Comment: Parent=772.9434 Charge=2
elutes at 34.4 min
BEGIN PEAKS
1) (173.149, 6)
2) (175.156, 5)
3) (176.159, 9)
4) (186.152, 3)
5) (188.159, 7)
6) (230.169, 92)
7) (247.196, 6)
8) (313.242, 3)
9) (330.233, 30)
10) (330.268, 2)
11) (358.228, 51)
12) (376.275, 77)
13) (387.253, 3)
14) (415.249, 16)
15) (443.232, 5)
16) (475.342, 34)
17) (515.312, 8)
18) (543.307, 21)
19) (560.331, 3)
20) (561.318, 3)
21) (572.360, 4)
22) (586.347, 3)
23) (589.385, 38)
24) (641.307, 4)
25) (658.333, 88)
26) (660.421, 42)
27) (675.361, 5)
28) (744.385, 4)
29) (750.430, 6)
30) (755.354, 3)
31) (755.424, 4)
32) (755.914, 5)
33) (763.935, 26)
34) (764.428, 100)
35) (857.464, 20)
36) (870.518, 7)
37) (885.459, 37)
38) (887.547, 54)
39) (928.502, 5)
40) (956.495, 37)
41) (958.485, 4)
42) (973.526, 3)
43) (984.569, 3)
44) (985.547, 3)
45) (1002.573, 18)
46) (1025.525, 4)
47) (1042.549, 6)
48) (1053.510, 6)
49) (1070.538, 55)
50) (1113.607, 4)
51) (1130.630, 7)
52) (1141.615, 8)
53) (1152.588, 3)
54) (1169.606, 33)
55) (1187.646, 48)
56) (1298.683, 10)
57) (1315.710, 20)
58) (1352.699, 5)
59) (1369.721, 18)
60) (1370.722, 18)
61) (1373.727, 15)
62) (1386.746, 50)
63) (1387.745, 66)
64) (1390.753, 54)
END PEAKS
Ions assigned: 376.275 y1; 475.342 y2; 589.385 y3; 660.421 y4; 387.253 y5++; 887.547 y6; 1002.573 y7; 1130.630 y8; 1187.646 y9; 358.228 b1; 415.249 b2; 543.307 b3; 658.333 b4; 885.459 b6; 956.495 b7; 1070.538 b8; 1169.606 b9; 572.360 y3-NH3; 870.518 y6-NH3; 984.569 y7-H2O; 985.547 y7-NH3; 1113.607 y8-NH3; 641.307 b4-NH3; 755.354 b5-NH3; 1053.510 b8-NH3; 1152.588 b9-NH3; 330.233 a1; 515.312 a3; 857.464 a6; 928.502 a7; 1042.549 a8; 1141.615 a9; 763.935 parent-H2O++; 764.428 parent-NH3++; 230.169 cleaved tag
Best match: [TMT6plex]-QGQDNLANVK[TMT6plex] 0.99
Chemical formula: C60[13C]8H115N17[15N]2O21
Protein's organism: Felis catus
Residues the ladder does not order: none

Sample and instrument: Material from Felis catus was analysed. Sample conditions: material: kidney cortex. The proteins were cleaved with trypsin. MS instrument: Orbitrap Fusion Lumos.